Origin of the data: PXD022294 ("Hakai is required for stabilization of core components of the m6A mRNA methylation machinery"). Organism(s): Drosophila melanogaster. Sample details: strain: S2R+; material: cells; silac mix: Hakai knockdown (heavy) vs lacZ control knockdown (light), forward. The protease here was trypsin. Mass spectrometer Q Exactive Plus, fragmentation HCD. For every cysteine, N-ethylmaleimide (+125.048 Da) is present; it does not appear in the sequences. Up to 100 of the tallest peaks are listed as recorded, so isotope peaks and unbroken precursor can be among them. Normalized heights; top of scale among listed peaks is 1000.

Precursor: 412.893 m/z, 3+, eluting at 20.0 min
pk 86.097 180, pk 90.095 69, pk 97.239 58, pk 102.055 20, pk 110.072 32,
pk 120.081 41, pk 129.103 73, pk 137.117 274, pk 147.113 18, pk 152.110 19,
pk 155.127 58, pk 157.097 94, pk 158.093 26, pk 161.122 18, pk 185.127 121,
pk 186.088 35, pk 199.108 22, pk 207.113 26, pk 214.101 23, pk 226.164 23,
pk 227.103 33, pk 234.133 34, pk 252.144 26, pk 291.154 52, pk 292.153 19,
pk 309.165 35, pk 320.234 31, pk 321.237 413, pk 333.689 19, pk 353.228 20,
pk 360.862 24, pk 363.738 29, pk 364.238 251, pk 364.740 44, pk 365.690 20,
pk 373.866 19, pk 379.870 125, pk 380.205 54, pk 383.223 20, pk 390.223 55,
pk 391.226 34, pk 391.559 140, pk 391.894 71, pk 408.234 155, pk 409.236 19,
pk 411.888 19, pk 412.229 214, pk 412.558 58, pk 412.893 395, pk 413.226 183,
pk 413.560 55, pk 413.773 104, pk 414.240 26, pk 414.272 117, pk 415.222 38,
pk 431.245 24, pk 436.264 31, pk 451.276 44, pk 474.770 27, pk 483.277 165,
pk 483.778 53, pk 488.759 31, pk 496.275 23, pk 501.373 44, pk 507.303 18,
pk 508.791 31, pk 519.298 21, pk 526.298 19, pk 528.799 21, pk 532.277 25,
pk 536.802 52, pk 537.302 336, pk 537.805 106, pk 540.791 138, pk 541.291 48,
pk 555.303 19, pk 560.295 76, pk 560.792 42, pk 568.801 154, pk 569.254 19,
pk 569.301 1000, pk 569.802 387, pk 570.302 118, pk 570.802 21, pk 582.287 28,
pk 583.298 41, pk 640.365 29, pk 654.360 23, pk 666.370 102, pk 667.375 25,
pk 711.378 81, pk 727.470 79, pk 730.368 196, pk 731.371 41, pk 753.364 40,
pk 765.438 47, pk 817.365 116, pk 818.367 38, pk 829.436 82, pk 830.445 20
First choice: VGDK[+8.0142]VFM[+15.9949]DK[+8.0142]R[+10.0083] - 0.99
Elemental formula: C34[13C]18H87N7[15N]8O16S | Theoretical neutral mass: 1235.6543 Da | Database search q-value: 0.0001 | From protein: Eukaryotic translation initiation factor 3 subunit D-1 (eIF3d1, Q9VCK0) | Residues: 278-287 | Neutral mass: 1235.657 Da | Order not shown by the fragments: none
Annotated peaks: 120.081 -> imm. F; 129.103 -> a2; 157.097 -> b2; 161.122 -> y2++; 185.127 -> y1; 252.144 -> internal DK[+8.0142]; 292.153 -> y4++; 309.165 -> internal GDK[+8.0142]; 321.237 -> y2; 333.689 -> y5-CH4SO++; 360.862 -> y8+++; 365.690 -> y5++; 379.870 -> y9+++; 380.205 -> y9+++ isotope; 383.223 -> y6-CH4SO++; 390.223 -> b4-H2O; 391.559 -> precursor-CH4SO+++; 391.894 -> precursor-CH4SO+++ isotope; 408.234 -> b4; 409.236 -> b4 isotope; 412.893 -> precursor+++; 413.226 -> precursor+++ isotope; 413.560 -> precursor+++ 2nd isotope; 415.222 -> y6++; 436.264 -> y3; 451.276 -> y7-CH4SO++; 483.277 -> y7++; 483.778 -> y7++ isotope; 507.303 -> b5; 508.791 -> y8-CH4SO++; 519.298 -> y4-CH4SO; 532.277 -> y8-NH3++; 537.302 -> y9-CH4SO++; 537.805 -> y9-CH4SO++ isotope; 540.791 -> y8++; 541.291 -> y8++ isotope; 560.295 -> y9-H2O++; 560.792 -> y9-H2O++ isotope; 569.301 -> y9++; 569.802 -> y9++ isotope; 570.302 -> y9++ 2nd isotope; 570.802 -> y9++ 3rd isotope; 583.298 -> y4; 666.370 -> y5-CH4SO; 667.375 -> y5-CH4SO isotope; 730.368 -> y5; 731.371 -> y5 isotope; 765.438 -> y6-CH4SO; 829.436 -> y6; 830.445 -> y6 isotope